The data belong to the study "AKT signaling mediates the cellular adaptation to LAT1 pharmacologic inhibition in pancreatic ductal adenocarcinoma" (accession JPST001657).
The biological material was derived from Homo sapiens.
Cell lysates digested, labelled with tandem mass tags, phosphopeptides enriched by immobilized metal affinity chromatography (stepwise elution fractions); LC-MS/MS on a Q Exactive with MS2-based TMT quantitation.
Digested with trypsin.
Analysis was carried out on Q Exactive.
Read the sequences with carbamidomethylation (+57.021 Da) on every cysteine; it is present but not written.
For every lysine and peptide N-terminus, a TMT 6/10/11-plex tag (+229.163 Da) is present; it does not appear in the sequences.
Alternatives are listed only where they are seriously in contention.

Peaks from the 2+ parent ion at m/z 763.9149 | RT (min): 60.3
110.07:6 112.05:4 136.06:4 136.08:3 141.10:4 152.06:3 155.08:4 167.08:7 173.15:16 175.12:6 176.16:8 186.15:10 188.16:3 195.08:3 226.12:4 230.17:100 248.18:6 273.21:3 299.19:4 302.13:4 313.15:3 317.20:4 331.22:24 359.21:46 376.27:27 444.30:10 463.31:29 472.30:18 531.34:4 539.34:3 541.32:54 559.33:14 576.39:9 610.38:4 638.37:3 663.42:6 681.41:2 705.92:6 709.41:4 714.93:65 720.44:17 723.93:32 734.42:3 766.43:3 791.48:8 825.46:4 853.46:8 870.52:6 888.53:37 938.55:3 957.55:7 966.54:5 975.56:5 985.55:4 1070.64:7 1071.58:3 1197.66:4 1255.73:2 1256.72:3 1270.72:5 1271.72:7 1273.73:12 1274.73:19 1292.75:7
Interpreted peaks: 226.12 (int. PAG) | 230.17 (tag ion) | 313.15 (int. PAGS) | 331.22 (a1) | 359.21 (b1) | 376.27 (y1) | 444.30 (a2) | 463.31 (y2) | 472.30 (b2) | 541.32 (b3-H3PO4) | 576.39 (y3) | 638.37 (b4-H3PO4) | 663.42 (y4) | 709.41 (b5-H3PO4) | 714.93 (parent-H3PO4 2+) | 720.44 (y5) | 766.43 (b6-H3PO4) | 791.48 (y6) | 853.46 (b7-H3PO4) | 870.52 (y7-H2O) | 888.53 (y7) | 957.55 (y8-H3PO4) | 966.54 (b8-H3PO4) | 1070.64 (y9-H3PO4)
Best match: ELS(ph)PAGSISK
Chance of being right: 99%
Competing matches: none
Elemental formula: C58[13C]8H114N13[15N]2O23P; Precursor error: -0.4 ppm; Matched intensity: 67%; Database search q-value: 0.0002; From protein: Poly(A)-specific ribonuclease PARN (PARN, O95453); Protein positions: 617-626; Taxon: Homo sapiens; Order not shown by the fragments: none